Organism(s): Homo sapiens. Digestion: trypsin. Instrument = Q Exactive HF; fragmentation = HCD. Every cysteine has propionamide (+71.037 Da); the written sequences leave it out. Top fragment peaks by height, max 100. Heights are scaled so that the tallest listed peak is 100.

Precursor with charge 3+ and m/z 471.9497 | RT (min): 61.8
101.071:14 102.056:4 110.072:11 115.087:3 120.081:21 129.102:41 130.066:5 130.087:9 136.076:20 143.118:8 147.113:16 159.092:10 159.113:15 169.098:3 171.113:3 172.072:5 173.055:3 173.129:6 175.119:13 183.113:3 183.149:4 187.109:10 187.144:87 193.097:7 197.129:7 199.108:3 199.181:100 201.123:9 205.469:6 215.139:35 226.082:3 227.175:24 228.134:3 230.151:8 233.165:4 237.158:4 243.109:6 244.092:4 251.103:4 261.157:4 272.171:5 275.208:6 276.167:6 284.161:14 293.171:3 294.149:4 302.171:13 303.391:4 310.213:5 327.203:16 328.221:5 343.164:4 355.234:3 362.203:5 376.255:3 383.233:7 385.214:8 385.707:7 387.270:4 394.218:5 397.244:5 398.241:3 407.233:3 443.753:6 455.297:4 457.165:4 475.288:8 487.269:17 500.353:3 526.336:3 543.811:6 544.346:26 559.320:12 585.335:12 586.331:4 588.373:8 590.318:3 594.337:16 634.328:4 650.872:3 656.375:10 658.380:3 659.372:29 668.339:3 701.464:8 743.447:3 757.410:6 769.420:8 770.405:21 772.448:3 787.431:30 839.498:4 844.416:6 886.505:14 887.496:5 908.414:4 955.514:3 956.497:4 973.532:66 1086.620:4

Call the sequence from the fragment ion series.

Taking the precursor at m/z 471.9497 with its charge of 3+, we get a neutral mass of 1412.827 Da.

Starting from water plus a proton (19.018), the y series reads from the C-terminus:
y1 147.113: +128.095 = K
y2 275.208: +128.095 = K
y3 376.255: +101.047 = T
y5 544.346: +168.091 = possibly A + P (order not shown)
y6 659.372: +115.026 = D
y7 787.431: +128.059 = Q
y8 886.505: +99.074 = V
y9 973.532: +87.027 = S
y10 1086.620: +113.088 = L/I
Delta (MH+ - last y): 327.21 = an unassigned stretch

The b ions, taken from the N-terminus, build up from a proton (1.007):
b2 227.175: +226.168 = tentatively L/I + L/I
b3 328.221: +101.046 = T

Partial sequence: [gap 226.168]TLSVQD[gap 168.091]TKK. L = Leu or Ile.

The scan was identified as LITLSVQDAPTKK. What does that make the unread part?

The gap of 226.168 is LI, calculated 226.168.
The gap of 168.091 is AP, calculated 168.090.
Whole peptide: calculated 1412.824 Da, measured 1412.827.

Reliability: near certain
Labelled peaks: 147.113 (y1) | 275.208 (y2) | 376.255 (y3) | 237.158 (y4++) | 544.346 (y5) | 659.372 (y6) | 787.431 (y7) | 394.218 (y7++) | 886.505 (y8) | 443.753 (y8++) | 973.532 (y9) | 487.269 (y9++) | 1086.620 (y10) | 543.811 (y10++) | 594.337 (y11++) | 650.872 (y12++) | 227.175 (b2) | 328.221 (b3) | 129.102 (y1-H2O) | 130.087 (y1-NH3) | 455.297 (y4-H2O) | 526.336 (y5-H2O) | 769.420 (y7-H2O) | 770.405 (y7-NH3) | 385.214 (y7-H2O++) | 385.707 (y7-NH3++) | 955.514 (y9-H2O) | 956.497 (y9-NH3) | 585.335 (y11-H2O++) | 310.213 (b3-H2O) | 199.181 (a2) | 159.113 (internal-SV-CO) | 169.098 (internal-AP) | 171.113 (internal-PT-CO) | 173.129 (internal-LS-CO) | 183.113 (internal-LS-H2O) | 187.109 (internal-SV) | 187.144 (internal-IT-CO) | 197.129 (internal-IT-H2O) | 199.108 (internal-PT) | 201.123 (internal-LS) | 215.139 (internal-IT) | 228.134 (internal-VQ) | 230.151 (internal-TK) | 244.092 (internal-QD) | 284.161 (internal-TLS-H2O) | 302.171 (internal-TLS) | 327.203 (internal-PTK) | 343.164 (internal-VQD) | 398.241 (internal-APTK) | 101.071 (immonium Q)